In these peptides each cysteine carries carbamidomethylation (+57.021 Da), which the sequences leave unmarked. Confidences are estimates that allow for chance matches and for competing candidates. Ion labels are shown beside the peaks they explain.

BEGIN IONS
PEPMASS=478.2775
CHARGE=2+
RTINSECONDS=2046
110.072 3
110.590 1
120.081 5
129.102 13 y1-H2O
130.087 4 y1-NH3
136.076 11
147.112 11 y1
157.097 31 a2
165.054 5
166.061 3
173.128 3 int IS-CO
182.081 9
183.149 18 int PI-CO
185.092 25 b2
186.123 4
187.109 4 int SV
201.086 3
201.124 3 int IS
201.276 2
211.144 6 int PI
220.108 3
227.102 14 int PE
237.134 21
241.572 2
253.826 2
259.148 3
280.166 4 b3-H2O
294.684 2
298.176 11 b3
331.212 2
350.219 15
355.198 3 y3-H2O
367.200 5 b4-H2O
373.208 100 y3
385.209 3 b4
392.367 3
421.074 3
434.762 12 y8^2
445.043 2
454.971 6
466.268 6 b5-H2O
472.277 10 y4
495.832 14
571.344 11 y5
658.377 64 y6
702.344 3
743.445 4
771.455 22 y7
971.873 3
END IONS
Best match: SPISVVPEK
How sure: 99%
Theoretical neutral mass: 954.5386 Da
Explained intensity: 74%
Backbone bonds with an ion: 7 of 8
Source protein: Protein FAM221B (FAM221B, A6H8Z2)
Position in protein: 96-104
Order taken from the database: P7-E8

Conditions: Taxon: Homo sapiens. The spectra were recorded with HCD fragmentation.